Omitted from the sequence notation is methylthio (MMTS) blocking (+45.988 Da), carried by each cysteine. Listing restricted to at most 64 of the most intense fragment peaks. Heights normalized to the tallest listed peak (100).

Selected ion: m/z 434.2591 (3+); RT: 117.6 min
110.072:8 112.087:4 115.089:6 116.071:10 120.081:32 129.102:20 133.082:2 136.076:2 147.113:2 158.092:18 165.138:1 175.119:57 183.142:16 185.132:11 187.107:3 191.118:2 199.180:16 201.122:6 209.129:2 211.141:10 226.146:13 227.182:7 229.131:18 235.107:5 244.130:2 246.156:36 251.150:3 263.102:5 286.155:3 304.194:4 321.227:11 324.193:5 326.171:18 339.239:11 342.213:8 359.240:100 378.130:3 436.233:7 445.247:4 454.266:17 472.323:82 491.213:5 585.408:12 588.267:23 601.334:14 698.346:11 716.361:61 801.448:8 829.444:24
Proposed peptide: KPLDFDILLAR [0.99]
Share of listed intensity explained: 78%
Backbone bonds with an ion: 8 of 10
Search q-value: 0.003
Order not shown by the fragments: K1-L3
Assigned peaks:
- imm(R-NH3), 112.087
- imm(F), 120.081
- y1-NH3, 158.092
- y1, 175.119
- b2-NH3, 209.129
- y2-NH3, 229.131
- DF-CO internal, 235.107
- y2, 246.156
- DF internal, 263.102
- b3-H2O, 321.227
- PLD internal, 326.171
- b3, 339.239
- y3-NH3, 342.213
- y3, 359.240
- DFD internal, 378.130
- b4, 454.266
- y4, 472.323
- LDFD internal, 491.213
- y5, 585.408
- PLDFD internal, 588.267
- b5, 601.334
- b6-H2O, 698.346
- b6, 716.361
- a7, 801.448
- b7, 829.444

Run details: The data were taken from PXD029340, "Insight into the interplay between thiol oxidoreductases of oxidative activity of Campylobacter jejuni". The specimen is from Campylobacter jejuni subsp. jejuni 81116. The sample: strain: 81116; genome: CP000814; material: cells; extract: periplasmic proteins (osmotic shock, TCA precipitation); medium: BHI with 5% fetal bovine serum; time: 16-18 h; setting: microaerobic, 37 °C. The protease used was trypsin. Run on Q Exactive.